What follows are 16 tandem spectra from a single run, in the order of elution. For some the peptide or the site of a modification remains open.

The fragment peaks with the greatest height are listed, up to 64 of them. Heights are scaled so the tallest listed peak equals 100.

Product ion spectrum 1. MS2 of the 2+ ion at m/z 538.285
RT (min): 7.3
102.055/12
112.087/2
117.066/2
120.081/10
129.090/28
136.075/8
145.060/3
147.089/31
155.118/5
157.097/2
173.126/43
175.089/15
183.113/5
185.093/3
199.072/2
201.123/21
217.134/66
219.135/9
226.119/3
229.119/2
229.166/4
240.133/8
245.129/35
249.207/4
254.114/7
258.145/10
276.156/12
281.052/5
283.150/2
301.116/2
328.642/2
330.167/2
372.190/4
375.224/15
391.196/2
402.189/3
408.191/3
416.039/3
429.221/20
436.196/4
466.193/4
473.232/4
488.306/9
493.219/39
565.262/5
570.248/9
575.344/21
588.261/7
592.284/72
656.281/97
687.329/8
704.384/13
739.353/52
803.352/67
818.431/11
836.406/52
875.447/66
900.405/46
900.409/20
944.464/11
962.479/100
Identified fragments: 276.156: y2; 375.224: y3; 488.306: y4; 575.344: y5; 704.384: y6; 818.431: y7; 875.447: y8; 962.479: y9; 201.123: b2; 258.145: b3; 372.190: b4; 588.261: b6; 429.221: y8-H2O++; 944.464: y9-H2O; 473.232: y9-NH3++; 183.113: b2-H2O; 240.133: b3-H2O; 570.248: b6-H2O; 173.126: a2; 301.116: GNE internal; 330.167: ESL internal; 102.055: imm(E)
Ranking:
1. LSGNESLVEK, 0.99

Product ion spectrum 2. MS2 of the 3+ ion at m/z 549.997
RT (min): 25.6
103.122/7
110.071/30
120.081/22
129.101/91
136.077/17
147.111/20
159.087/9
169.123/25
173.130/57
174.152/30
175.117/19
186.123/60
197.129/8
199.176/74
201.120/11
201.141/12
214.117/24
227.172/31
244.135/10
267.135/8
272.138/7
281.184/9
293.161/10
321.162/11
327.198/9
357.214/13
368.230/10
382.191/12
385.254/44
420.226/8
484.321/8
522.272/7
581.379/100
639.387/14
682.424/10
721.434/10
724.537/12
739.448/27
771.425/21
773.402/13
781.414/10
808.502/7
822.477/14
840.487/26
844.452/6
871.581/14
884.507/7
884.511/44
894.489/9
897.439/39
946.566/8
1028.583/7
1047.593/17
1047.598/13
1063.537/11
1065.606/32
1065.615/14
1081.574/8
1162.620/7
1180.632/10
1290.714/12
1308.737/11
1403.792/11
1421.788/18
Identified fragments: 175.117: y1; 385.254: y3; 484.321: y4; 581.379: y5; 682.424: y6; 739.448: y7; 840.487: y8; 1065.606: y10; 1180.632: y11; 1308.737: y12; 1421.788: y13; 227.172: b2; 808.502: b7; 368.230: y3-NH3; 721.434: y7-H2O; 822.477: y8-H2O; 1047.593: y10-H2O; 1162.620: y11-H2O; 1290.714: y12-H2O; 1403.792: y13-H2O; 357.214: IKD internal
Ranking:
1. IIIKDPQTGTPVPIR, 0.50
2. IIIKDPQTGTPVPLR, 0.50
Leucine and isoleucine cannot be told apart here.

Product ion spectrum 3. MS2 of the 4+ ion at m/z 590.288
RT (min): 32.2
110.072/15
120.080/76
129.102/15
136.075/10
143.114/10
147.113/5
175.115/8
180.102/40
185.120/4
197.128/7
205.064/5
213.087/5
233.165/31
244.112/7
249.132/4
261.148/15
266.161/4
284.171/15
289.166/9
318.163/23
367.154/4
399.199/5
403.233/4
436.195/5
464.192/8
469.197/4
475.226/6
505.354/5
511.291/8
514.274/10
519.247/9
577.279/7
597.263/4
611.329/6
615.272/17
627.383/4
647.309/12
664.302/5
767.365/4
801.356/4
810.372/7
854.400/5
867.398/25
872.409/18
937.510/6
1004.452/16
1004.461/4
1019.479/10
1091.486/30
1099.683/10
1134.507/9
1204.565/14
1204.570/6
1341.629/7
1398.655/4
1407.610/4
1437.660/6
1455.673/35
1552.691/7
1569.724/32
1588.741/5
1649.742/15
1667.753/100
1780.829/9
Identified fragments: 289.166: y2; 519.247: y4; 647.309: y5; 810.372: y6; 867.398: y7; 1004.452: y8; 1091.486: y9; 1204.570: y10; 1341.629: y11; 1398.655: y12; 1455.673: y13; 1667.753: y15; 1780.829: y16; 1437.660: y13-H2O; 1552.691: y14-H2O; 1649.742: y15-H2O; 197.128: b2-CH4SO; 627.383: b6-CH4SO; 205.064: M[+15.9949]G internal; 213.087: PD internal; 464.192: PDGGH internal; 110.072: imm(H); 120.080: imm(F); 136.075: imm(Y)
Ranking:
1. LM[+15.9949]GLFLPDGGHLSHGYQTENR, 0.99

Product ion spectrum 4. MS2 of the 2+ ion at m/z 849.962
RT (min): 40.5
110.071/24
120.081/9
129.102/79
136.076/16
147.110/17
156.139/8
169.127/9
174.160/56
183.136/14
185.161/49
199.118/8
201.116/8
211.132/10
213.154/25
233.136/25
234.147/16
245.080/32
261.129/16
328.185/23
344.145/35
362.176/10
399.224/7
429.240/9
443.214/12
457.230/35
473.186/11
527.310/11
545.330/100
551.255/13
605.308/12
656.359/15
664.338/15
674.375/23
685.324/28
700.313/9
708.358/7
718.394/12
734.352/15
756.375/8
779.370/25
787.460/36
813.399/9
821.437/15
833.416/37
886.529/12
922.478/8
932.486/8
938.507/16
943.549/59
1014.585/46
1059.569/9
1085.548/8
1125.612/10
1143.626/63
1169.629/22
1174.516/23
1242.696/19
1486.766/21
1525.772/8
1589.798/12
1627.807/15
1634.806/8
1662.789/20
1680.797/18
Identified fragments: 147.110: y1; 234.147: y2; 545.330: y5; 674.375: y6; 787.460: y7; 886.529: y8; 943.549: y9; 1014.585: y10; 1143.626: y11; 1242.696: y12; 1486.766: y14; 328.185: b3; 457.230: b4; 756.375: b7; 813.399: b8; 129.102: y1-H2O; 656.359: y6-H2O; 1125.612: y11-H2O; 344.145: VDE internal; 399.224: GVLE internal; 443.214: VDEV internal; 473.186: DEVE internal
Ranking:
1. IVDEVEAGVLEPTISK, 0.99

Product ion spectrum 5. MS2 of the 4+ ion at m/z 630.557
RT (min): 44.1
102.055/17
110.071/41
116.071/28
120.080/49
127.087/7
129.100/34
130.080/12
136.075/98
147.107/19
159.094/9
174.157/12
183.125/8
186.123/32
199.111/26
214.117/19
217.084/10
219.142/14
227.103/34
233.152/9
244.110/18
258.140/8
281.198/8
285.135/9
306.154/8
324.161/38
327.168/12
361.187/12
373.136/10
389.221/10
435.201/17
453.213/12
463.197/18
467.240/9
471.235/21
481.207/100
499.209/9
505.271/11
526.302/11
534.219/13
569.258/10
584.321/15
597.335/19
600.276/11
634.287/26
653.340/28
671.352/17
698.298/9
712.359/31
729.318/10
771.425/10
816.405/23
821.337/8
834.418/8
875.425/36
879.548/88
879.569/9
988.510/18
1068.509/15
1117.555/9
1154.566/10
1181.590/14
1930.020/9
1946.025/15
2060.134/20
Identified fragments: 526.302: y4; 597.335: y5; 712.359: y6; 875.425: y7; 988.510: y8; 1117.555: y9; 471.235: b4; 584.321: b5; 671.352: b6; 834.418: b7; 306.154: b3-H2O; 653.340: b6-H2O; 816.405: b7-H2O; 373.136: NEE internal; 569.258: PEVNE internal; 698.298: PEVNEE internal; 102.055: imm(E); 110.071: imm(H); 120.080: imm(F); 136.075: imm(Y)
Ranking:
1. SVHFLSYPEVNEELYDAHIEK, 0.99

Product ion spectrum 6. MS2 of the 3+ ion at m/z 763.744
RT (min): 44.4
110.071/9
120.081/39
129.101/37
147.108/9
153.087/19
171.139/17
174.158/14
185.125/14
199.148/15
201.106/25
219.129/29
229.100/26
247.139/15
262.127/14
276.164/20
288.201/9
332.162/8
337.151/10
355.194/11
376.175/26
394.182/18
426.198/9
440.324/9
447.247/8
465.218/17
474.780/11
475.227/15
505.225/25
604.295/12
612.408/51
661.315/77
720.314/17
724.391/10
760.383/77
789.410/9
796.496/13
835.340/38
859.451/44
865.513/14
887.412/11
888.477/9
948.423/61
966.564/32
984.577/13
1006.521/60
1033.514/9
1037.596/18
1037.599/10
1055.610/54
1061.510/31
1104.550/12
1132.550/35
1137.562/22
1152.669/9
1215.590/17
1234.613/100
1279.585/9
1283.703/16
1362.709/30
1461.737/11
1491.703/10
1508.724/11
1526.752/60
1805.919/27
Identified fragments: 505.225: y4; 604.295: y5; 661.315: y6; 760.383: y7; 859.451: y8; 1006.521: y9; 1137.562: y10; 1234.613: y11; 440.324: b4; 612.408: b6; 796.496: b8; 984.577: b10; 1055.610: b11; 1152.669: b12; 1283.703: b13; 129.101: y1-H2O; 865.513: b9-H2O; 966.564: b10-H2O; 1037.599: b11-H2O; 201.106: PM-CO internal; 229.100: PM internal; 120.081: imm(F)
Ranking:
1. KVVITAPSSTAPMFVVGVNEDK, 0.99

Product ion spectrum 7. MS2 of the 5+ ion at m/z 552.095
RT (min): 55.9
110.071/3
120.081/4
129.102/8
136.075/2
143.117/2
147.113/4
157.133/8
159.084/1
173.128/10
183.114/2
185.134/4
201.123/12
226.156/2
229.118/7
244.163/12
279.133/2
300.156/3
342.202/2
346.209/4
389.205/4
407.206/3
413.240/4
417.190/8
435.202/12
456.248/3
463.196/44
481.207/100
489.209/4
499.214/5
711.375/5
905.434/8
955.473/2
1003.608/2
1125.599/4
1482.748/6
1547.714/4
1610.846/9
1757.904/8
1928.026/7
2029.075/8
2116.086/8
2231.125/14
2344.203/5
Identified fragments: 147.113: y1; 346.209: y4; 711.375: y7; 1125.599: y11; 1482.748: y14; 1610.846: y15; 1757.904: y16; 1928.026: y18; 2029.075: y19; 2116.086: y20; 2231.125: y21; 2344.203: y22; 229.118: b2; 342.202: b3; 413.240: b4; 129.102: y1-H2O; 201.123: a2; 300.156: DIA internal; 110.071: imm(H); 120.081: imm(F)
Ranking:
1. IDIAIDSTGIFKELDSAQKHIDAGAK, 0.99

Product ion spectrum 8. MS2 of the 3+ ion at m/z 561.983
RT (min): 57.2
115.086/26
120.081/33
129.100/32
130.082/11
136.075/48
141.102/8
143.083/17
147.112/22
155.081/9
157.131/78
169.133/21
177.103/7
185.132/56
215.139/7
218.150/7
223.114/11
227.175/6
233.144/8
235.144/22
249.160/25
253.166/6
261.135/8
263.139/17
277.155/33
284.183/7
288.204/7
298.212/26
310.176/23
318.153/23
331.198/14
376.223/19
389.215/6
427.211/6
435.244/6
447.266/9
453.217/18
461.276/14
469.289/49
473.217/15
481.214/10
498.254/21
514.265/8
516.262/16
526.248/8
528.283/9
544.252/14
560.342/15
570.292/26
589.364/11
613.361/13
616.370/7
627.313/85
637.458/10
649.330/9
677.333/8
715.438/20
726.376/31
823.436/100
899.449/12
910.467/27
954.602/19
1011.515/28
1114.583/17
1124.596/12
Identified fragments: 147.112: y1; 310.176: y2; 570.292: y4; 627.313: y5; 726.376: y6; 823.436: y7; 910.467: y8; 1011.515: y9; 1124.596: y10; 298.212: b3; 461.276: b4; 560.342: b5; 157.131: a2; 155.081: GP internal; 215.139: IT internal; 227.175: LL internal; 235.144: YV-CO internal; 249.160: LY-CO internal; 263.139: YV internal; 277.155: LY internal; 376.223: LYV internal; 514.265: PVGPY internal; 677.333: PVGPYY internal; 136.075: imm(Y)
Ranking:
1. ALLYVITSPVGPYYK, 0.99

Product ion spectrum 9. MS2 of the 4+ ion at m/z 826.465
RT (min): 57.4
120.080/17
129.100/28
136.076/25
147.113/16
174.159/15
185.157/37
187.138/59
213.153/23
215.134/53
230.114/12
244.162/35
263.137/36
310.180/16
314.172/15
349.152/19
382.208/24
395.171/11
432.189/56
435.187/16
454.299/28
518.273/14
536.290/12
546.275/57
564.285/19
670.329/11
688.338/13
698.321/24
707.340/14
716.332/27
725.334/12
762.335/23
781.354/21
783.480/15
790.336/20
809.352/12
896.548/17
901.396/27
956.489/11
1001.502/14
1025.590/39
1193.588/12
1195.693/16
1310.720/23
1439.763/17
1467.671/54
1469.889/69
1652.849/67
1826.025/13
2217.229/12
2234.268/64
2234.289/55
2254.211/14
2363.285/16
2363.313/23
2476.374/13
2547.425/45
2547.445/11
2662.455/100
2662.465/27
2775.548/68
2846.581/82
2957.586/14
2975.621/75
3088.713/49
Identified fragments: 147.113: y1; 310.180: y2; 1469.889: y12; 2234.268: y19; 2363.313: y20; 2476.374: y21; 2547.425: y22; 2662.455: y23; 2775.548: y24; 2846.581: y25; 2975.621: y26; 3088.713: y27; 2217.229: y19-NH3; 2957.586: y26-H2O; 314.172: LEA internal; 136.076: imm(Y)
Ranking:
1. TLLEAIDAIEPPTRPTDKPLRLPLQDVYK, 0.90

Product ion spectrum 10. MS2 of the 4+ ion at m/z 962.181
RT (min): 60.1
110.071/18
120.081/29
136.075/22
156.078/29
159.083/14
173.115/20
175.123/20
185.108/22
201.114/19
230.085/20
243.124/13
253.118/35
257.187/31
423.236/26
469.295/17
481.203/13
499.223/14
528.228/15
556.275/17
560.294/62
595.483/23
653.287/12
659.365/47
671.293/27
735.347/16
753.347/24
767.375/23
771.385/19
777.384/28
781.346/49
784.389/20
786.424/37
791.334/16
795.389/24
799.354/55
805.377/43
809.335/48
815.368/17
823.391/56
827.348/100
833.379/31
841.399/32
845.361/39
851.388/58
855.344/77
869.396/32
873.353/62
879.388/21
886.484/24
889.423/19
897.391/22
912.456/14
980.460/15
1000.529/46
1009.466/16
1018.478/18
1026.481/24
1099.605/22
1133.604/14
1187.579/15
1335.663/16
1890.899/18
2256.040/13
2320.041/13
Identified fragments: 423.236: y3; 560.294: y4; 659.365: y5; 886.484: y7; 1000.529: y8; 1099.605: y9; 767.375: y13++; 889.423: y15++; 1890.899: y16; 879.388: y23+++; 556.275: b6; 671.293: b7; 784.389: b8; 841.399: b9; 912.456: b10; 1026.481: b11; 653.287: b7-H2O; 823.391: b9-H2O; 1009.466: b11-NH3; 110.071: imm(H); 120.081: imm(F)
Ranking:
1. VGGDNIDIGANPSAEDGDEELEDGTEM[+15.9949]VNNIVHTFR, 0.90

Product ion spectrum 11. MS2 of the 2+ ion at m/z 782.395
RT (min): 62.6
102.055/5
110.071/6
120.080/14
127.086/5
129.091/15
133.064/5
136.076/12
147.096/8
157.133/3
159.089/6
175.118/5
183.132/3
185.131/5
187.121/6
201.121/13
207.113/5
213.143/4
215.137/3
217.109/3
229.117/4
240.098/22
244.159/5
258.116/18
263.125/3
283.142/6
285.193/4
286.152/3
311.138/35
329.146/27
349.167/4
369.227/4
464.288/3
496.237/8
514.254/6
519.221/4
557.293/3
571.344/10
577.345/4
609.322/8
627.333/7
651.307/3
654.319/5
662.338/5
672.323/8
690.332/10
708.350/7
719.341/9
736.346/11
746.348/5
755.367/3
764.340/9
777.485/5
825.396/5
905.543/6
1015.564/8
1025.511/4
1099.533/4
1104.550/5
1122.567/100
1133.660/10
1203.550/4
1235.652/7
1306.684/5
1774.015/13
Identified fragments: 349.167: y3; 496.237: y4; 609.322: y5; 825.396: y7; 1025.511: y9; 1122.567: y10; 1235.652: y11; 1306.684: y12; 329.146: b3; 1104.550: y10-H2O; 240.098: b2-H2O; 311.138: b3-H2O; 102.055: a1; 201.121: SI internal; 215.137: IT internal; 229.117: DI internal; 627.333: PSITDI internal; 120.080: imm(F)
Ranking:
1. EQAIPSITDIFSDK, 0.99

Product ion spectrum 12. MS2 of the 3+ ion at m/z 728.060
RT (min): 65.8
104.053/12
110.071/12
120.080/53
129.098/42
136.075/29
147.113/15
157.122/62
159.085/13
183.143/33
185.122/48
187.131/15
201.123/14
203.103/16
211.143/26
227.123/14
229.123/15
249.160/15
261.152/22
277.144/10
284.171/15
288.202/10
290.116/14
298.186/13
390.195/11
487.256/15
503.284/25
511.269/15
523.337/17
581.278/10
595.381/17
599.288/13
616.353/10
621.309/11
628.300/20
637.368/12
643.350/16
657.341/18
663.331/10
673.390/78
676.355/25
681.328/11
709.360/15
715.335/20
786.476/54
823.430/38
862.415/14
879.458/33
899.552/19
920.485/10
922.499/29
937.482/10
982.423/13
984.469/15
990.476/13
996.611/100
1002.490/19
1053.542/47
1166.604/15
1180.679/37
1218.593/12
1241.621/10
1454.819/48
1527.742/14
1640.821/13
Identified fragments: 147.113: y1; 261.152: y2; 390.195: y3; 503.284: y4; 673.390: y6; 786.476: y7; 899.552: y8; 996.611: y9; 1180.679: y11; 1002.490: b9; 984.469: b9-H2O; 104.053: imm(M)
Ranking:
1. AILEM[+15.9949]TPETPSPLIGILENK, 0.90

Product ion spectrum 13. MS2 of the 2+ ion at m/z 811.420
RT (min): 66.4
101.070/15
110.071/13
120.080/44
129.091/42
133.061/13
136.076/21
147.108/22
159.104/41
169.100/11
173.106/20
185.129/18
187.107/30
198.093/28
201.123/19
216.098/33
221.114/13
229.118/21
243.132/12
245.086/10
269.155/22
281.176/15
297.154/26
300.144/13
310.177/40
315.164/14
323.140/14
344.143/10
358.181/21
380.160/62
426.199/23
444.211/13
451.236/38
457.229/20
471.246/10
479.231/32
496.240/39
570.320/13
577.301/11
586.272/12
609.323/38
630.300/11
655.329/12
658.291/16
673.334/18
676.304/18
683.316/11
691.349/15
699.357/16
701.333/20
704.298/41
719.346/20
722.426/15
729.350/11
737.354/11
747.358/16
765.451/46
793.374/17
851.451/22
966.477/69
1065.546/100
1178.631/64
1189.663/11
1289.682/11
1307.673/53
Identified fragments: 310.177: y2; 496.240: y4; 609.323: y5; 851.451: y7; 966.477: y8; 1065.546: y9; 1178.631: y10; 1307.673: y11; 216.098: b3; 315.164: b4; 444.211: b5; 297.154: b4-H2O; 426.199: b5-H2O; 101.070: a2; 344.143: VDE internal; 457.229: EIVD internal; 471.246: DEII internal; 136.076: imm(Y)
Ranking:
1. GASVEIVDEIIADYK, 0.99

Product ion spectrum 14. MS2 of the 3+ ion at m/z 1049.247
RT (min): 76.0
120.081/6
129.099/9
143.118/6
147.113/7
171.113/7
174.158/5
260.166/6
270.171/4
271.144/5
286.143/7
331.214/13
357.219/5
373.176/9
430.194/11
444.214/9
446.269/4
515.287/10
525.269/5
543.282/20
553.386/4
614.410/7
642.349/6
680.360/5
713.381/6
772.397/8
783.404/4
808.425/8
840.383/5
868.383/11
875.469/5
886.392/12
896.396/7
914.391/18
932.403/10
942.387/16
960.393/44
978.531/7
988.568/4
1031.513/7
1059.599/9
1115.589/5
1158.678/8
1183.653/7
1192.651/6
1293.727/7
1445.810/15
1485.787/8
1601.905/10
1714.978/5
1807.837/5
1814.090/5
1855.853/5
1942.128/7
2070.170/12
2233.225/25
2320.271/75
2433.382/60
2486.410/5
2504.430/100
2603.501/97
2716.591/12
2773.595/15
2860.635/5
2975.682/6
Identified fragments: 147.113: y1; 446.269: y4; 680.360: y6; 808.425: y8; 978.531: y10; 1192.651: y12; 1445.810: y15; 1601.905: y16; 1714.978: y17; 1814.090: y18; 1942.128: y19; 2070.170: y20; 2233.225: y21; 2320.271: y22; 2433.382: y23; 2504.430: y24; 2603.501: y25; 2716.591: y26; 2773.595: y27; 2860.635: y28; 2975.682: y29; 171.113: b2; 286.143: b3; 373.176: b4; 430.194: b5; 543.282: b6; 642.349: b7; 713.381: b8; 2486.410: y24-H2O; 1293.727: y25-NH3++; 525.269: b6-H2O; 143.118: a2; 515.287: a6; 120.081: imm(F)
Ranking:
1. VADSGIVALSYQQVLRPGVTLGLGASFDALK, 0.99

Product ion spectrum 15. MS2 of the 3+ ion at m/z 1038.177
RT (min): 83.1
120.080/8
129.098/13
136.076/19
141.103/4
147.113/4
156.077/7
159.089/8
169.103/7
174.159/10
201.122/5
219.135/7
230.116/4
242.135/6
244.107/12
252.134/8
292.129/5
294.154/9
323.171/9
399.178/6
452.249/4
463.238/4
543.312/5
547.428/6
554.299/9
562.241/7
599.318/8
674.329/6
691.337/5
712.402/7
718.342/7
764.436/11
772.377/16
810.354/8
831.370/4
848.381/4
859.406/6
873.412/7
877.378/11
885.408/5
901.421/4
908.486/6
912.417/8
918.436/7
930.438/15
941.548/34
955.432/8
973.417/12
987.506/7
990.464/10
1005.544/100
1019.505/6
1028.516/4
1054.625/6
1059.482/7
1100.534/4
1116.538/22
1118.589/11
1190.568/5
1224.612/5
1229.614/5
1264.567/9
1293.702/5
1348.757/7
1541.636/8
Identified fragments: 147.113: y1; 554.299: y4; 764.436: y6; 908.486: y8; 1005.544: y9; 1118.589: y20++; 1190.568: b10; 941.548: y9-CH4SO; 1054.625: y10-CH4SO; 973.417: b8-NH3; 201.122: a2; 452.249: PGSPI internal; 599.318: PGSPIF internal; 120.080: imm(F); 136.076: imm(Y)
Ranking:
1. VENEEEFLSLYQQAANEIPGSPIFIM[+15.9949]K, 0.90

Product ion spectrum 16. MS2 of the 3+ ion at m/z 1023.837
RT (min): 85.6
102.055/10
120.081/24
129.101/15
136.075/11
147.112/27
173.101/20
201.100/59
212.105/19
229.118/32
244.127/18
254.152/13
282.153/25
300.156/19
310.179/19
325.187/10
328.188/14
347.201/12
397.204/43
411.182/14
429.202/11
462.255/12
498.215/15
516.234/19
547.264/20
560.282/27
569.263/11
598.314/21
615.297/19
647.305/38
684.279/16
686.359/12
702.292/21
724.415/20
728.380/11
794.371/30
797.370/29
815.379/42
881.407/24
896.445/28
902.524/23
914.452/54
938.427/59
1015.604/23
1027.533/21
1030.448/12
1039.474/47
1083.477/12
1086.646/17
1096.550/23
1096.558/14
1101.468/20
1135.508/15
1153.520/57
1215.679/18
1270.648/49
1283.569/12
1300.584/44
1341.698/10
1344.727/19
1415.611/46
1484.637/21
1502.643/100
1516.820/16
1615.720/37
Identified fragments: 147.112: y1; 310.179: y2; 397.204: y3; 560.282: y4; 647.305: y5; 794.371: y6; 881.407: y7; 938.427: y8; 1039.474: y9; 1153.520: y10; 1300.584: y11; 1415.611: y12; 1502.643: y13; 1615.720: y14; 300.156: b3; 429.202: b4; 516.234: b5; 702.292: b7; 815.379: b8; 914.452: b9; 1027.533: b10; 1270.648: b13; 1341.698: b14; 129.101: y1-H2O; 1135.508: y10-H2O; 1283.569: y11-NH3; 1484.637: y13-H2O; 411.182: b4-H2O; 498.215: b5-H2O; 569.263: b6-H2O; 684.279: b7-H2O; 797.370: b8-H2O; 896.445: b9-H2O; 1096.550: b11-H2O; 102.055: a1; 229.118: VE internal; 328.188: DLV internal; 120.081: imm(F); 136.075: imm(Y)
Ranking:
1. EAVESADLVLSVGALLSDFNTGSFSYSYK, 0.99

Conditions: The proteins underwent trypsin digestion.